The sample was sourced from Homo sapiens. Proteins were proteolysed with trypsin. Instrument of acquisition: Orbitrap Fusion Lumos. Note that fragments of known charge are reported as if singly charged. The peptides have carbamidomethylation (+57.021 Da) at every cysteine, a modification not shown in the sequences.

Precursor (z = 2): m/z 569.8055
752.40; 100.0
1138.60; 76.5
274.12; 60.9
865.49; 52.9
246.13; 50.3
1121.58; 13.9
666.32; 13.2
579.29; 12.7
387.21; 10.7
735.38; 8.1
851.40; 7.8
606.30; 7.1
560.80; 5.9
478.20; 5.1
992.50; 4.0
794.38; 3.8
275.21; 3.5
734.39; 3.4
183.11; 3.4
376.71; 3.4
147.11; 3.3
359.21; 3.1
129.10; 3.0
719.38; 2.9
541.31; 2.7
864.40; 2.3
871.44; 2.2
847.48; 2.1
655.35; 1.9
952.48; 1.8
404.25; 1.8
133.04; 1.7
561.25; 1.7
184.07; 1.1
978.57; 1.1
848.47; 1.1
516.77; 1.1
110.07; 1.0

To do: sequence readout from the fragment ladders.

Converting the precursor at m/z 569.8055 (2+) to neutral mass gives 1137.596 Da.

The y series goes from the C-terminus, and its starting value is water plus a proton (19.018):
y1 147.11: +128.09 = K
y2 275.21: +128.10 = K
y3 404.25: +129.04 = E
y4 541.31: +137.06 = H
y5 655.35: +114.04 = N
y6 752.40: +97.05 = P
y7 865.49: +113.09 = L/I
y8 978.57: +113.08 = L/I
Final y -> MH+: 160.03 = C(+57.02)

b series, reading in from the N-terminus, initial value a proton (1.007):
b2 274.12: +273.11 = a mass that would fit C(+57.02) + L/I, or S + W
b3 387.21: +113.09 = L/I
b(n) 864.40: +477.19 = a gap, left open
b(n) 992.50: +128.10 = K
What remains between the final b ion and the whole peptide (MH+, less water)? 128.09 = K

CIIPNHEKK is the matched peptide, and its calculated mass is 1137.596 Da. The ladders do not distinguish L from I.

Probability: 99%
What each peak is: 110.07 is immonium H; 129.10 is y1-H2O; 133.04 is a1; 147.11 is y1; 246.13 is a2; 274.12 is b2; 275.21 is y2; 359.21 is a3; 376.71 is y6²⁺; 387.21 is b3; 404.25 is y3; 478.20 is PNHE internal; 541.31 is y4; 560.80 is precursor-H2O²⁺; 606.30 is PNHEK internal; 655.35 is y5; 734.39 is y6-H2O; 735.38 is y6-NH3; 752.40 is y6; 847.48 is y7-H2O; 848.47 is y7-NH3; 864.40 is b7; 865.49 is y7; 978.57 is y8; 992.50 is b8; 1138.60 is precursor